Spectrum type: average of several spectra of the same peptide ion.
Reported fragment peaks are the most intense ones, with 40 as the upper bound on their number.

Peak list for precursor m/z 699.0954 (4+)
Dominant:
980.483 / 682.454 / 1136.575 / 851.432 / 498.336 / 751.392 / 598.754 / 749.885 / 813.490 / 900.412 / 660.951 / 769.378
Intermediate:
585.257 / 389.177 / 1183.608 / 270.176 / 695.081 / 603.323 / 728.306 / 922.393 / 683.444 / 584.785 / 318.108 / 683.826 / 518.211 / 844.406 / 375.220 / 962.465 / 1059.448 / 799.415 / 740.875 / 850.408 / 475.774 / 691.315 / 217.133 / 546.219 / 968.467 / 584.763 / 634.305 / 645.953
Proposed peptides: {"MIGTHFEENHVATGFGN[Deamidated]HMAIPILR": "90%"}
Cleavages seen: 9 of 24
Residues whose order the peaks leave open: M1-I2, G3-N9, A12-N17, P22-R25
Annotated peaks:
a2 217.133
y8 2+ 475.774
y4 498.336
b10 2+ 598.754
b18 3+ 660.951
y6 682.454
b20 3+ 728.306
y14-H2O 2+ 740.875
y14 2+ 749.885
y15 2+ 799.415
y7 813.490
y23 3+ 850.408
b17 2+ 922.393
y18-H2O 2+ 980.483
b9 1059.448

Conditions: Material from Zea mays was analysed. Fragmentation method: CID.